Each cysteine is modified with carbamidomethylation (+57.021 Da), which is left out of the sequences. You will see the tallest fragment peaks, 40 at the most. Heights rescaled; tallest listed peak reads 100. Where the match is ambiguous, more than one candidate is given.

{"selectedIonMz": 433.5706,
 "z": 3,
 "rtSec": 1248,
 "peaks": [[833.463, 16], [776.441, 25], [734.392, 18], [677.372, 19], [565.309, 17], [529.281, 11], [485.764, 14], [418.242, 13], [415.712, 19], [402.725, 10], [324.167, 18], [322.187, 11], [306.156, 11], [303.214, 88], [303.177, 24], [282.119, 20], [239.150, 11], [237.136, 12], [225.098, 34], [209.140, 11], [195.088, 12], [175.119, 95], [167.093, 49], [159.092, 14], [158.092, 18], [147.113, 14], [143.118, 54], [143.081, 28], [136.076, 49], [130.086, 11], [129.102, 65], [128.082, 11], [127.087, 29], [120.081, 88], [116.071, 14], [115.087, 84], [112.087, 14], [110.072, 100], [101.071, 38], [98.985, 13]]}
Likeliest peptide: AAVSHVNQVFRA
Confidence in the match: strong
Not ruled out: none found
Modified residues: none; Elemental formula: C57H91N19O16; Intensity explained: 38%; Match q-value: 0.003; Precursor neutral mass: 1297.690 Da; Termini: one end was not made by the enzyme
Identified fragments: imm. H (110.072), imm. F (120.081), a2 (115.087), imm. Q (101.071), b2 (143.081), VSH internal (324.167), y6 (734.392), b6 (565.309), y7 (833.463), y8^2 (485.764), imm. R-NH3 (112.087), y9^2 (529.281), VSH-H2O internal (306.156)

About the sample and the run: Enzyme used for proteolysis: trypsin. Peptide fragmentation: HCD.